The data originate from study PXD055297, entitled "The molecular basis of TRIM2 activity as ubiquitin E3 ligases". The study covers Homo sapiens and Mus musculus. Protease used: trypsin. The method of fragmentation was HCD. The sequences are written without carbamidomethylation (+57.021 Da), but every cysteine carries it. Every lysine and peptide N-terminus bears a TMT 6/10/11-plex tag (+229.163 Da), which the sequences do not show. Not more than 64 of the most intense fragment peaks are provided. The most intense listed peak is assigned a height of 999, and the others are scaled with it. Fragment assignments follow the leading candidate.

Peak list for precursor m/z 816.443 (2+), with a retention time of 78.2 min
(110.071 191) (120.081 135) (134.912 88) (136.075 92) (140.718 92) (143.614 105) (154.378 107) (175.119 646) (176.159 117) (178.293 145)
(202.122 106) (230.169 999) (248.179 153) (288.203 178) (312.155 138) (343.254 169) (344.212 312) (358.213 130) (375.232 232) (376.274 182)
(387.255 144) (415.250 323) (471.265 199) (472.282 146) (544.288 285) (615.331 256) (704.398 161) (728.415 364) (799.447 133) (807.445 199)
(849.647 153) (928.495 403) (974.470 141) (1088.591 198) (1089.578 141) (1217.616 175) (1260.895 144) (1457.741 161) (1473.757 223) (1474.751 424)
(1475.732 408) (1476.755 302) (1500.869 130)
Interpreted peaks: 175.119 -> y1 +R; 288.203 -> y2 +L; 375.232 -> y3 +S; 704.398 -> y6 +LSE; 1088.591 -> y10; 1217.616 -> y11 +E; 344.212 -> b1 +N; 415.250 -> b2 +A; 544.288 -> b3 +E; 615.331 -> b4 +A; 728.415 -> b5 +L; 799.447 -> b6 +A; 928.495 -> b7 +E; 1457.741 -> b12; 358.213 -> y3-NH3; 387.255 -> a2; 807.445 -> precursor-H2O^2+; 230.169 -> tag ion
Top candidate: NAEALAELSESLR
P(correct): 99%
Matched intensity: 56%
Bond coverage: 10 of 12